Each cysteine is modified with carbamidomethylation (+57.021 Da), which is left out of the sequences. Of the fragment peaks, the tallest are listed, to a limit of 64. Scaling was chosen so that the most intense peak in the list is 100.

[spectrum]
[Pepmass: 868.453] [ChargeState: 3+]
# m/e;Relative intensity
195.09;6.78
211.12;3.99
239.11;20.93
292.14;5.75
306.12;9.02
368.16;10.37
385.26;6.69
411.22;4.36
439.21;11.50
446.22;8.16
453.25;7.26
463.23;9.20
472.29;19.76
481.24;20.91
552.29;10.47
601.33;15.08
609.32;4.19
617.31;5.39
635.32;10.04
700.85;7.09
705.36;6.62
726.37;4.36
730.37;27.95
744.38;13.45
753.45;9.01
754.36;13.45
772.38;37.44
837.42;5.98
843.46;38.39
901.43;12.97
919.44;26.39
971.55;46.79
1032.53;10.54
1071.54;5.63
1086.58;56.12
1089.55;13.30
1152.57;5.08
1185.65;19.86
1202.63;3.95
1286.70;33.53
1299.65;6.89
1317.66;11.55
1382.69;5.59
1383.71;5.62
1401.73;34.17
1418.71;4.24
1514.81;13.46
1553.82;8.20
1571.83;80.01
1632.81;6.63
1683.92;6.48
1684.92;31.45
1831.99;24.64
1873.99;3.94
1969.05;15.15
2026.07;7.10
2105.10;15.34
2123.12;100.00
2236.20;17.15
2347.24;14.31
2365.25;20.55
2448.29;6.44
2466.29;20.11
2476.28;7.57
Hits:
  HTELPGHFIGLN[Deamidated]TVDKLEESPLR | 0.99
Modifications: deamidation on N12 | Calculated mass: 2602.3391 Da | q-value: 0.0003 | Protein match: Acetyl-CoA carboxylase (ACC1, Q00955) | Organism: Saccharomyces cerevisiae | Measured neutral mass: 2602.337 Da | Order not fixed by the main ion series: P21-R23
Assignments: 2123.12 is y19, 1571.83 is y14, 1086.58 is y9, 971.55 is y8, 843.46 is y7, 772.38 is b7, 1401.73 is y12, 1286.70 is y11, 1684.92 is y15, 730.37 is y6, 919.44 is b8, 1831.99 is y16, 239.11 is b2, 481.24 is b4, 2365.25 is y21, 2466.29 is y22, 1185.65 is y10, 472.29 is y4, 2236.20 is y20, 2105.10 is y19-H2O, 1969.05 is y17, 601.33 is y5, 2347.24 is y21-H2O, 1514.81 is y13, 744.38 is a7, 754.36 is b7-H2O, 1089.55 is b10, 901.43 is b8-H2O, 1317.66 is b12, 439.21 is int PGHF, 1032.53 is b9, 552.29 is int PGHFI, 368.16 is b3, 635.32 is b6, 463.23 is b4-H2O, 1553.82 is y14-H2O, 453.25 is a4, 2026.07 is y18, 700.85 is b13-H2O²⁺, 1299.65 is b12-H2O, 195.09 is int GH, 385.26 is y3, 1632.81 is b15, 2448.29 is y22-H2O, 292.14 is int PGH, 1071.54 is b10-H2O, 1383.71 is y12-H2O, 617.31 is b6-H2O, 1418.71 is b13, 609.32 is int PGHFIG, 211.12 is a2, 1202.63 is b11, 1873.99 is b17

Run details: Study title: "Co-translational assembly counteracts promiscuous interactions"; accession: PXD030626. Species: Saccharomyces cerevisiae. Conditions of this sample: material: affinity pull-down eluate. The peptides result from digestion with trypsin. Instrument: Orbitrap Fusion Lumos. Peaks come from MaxQuant's processed lists, in which most multiply charged fragments are given as 1+.